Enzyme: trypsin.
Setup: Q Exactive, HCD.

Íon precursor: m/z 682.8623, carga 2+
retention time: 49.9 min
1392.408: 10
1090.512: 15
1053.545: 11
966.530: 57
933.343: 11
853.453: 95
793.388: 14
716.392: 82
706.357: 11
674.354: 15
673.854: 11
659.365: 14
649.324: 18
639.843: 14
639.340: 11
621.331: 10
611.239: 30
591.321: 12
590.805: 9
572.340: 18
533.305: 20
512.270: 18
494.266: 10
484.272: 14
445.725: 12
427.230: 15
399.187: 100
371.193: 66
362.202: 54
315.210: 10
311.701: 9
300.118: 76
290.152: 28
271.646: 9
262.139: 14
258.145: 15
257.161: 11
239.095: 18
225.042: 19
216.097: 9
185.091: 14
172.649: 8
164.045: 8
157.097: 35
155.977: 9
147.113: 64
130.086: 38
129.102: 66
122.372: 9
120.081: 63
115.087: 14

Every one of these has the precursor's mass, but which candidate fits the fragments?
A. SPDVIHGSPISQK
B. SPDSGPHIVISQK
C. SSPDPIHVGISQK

Candidate A: SPDVIHGSPISQK. Matched b and y fragment ions: 18 for A, 7 for B and 4 for C.

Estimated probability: 99%
Peak annotations:
- 399.187: b4
- 853.453: y8
- 716.392: y7
- 300.118: b3
- 129.102: y1-H2O
- 371.193: a4
- 147.113: y1
- 966.530: y9
- 362.202: y3
- 130.086: y1-NH3
- 157.097: a2
- 533.305: y10(2+)
- 512.270: b5
- 649.324: b6
- 572.340: y5
- 258.145: y2-NH3
- 674.354: p-NH3(2+)
- 427.230: y8(2+)
- 639.843: y12(2+) M+1
- 659.365: y6
- 793.388: b8
- 185.091: b2
- 445.725: b9(2+)
- 257.161: y2-H2O
- 639.340: y12(2+)
- 706.357: b7
- 673.854: p-H2O(2+)
- 621.331: a6
- 494.266: b5-H2O
- 216.097: internal SQ